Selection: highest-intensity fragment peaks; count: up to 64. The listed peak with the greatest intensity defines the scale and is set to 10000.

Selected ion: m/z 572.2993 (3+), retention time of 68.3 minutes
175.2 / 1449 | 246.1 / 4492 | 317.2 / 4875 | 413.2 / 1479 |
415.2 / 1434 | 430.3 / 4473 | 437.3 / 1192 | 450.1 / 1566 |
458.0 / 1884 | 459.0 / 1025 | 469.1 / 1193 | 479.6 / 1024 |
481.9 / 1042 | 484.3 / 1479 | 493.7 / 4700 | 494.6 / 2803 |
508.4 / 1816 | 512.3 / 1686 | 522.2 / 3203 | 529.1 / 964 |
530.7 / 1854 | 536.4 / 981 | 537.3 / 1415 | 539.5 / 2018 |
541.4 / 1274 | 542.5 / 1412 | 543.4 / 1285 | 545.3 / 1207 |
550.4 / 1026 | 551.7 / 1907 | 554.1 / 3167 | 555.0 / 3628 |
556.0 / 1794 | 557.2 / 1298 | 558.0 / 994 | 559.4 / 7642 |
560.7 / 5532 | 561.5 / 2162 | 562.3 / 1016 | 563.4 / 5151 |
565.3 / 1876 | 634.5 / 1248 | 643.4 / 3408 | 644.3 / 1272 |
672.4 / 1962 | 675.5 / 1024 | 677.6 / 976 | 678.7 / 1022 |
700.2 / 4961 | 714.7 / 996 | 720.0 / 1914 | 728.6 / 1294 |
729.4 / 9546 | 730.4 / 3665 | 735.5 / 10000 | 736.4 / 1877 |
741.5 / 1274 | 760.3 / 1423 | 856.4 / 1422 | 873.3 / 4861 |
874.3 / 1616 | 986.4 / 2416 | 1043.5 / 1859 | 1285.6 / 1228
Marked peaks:
y1 175.2
y2 246.1
y3 317.2
y4 430.3
y5 559.4
y6 672.4
y7 729.4
b7 760.3
b8 873.3
b8++ 437.3
b9 986.4
b9++ 493.7
b10 1043.5
b10++ 522.2
b12 1285.6
b12++ 643.4
b13++ 700.2
b14++ 735.5
b12-H2O++ 634.5
y7 13C 730.4
b8 13C 874.3
ID: SNENEADLIGLELAAR
Match confidence: 0.99
Modifications: none | Chemical formula: C71H119N21O28 | Cleavages seen: 9 of 15 | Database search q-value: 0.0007

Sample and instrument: Label-free quantitative proteomics of the free-living diazotroph Azotobacter chroococcum grown under nitrogen-fixing (diazotrophic) and/or phosphorus-mobilizing conditions. Cells were sampled at matched growth and consumption rates to compare proteome changes between conditions. The dataset was later reanalysed to test how statistical methods affect functional enrichment. Digestion was done with trypsin. Recorded with CID fragmentation (instrument: Orbitrap Fusion). Fragment tolerance: 0.5 m/z.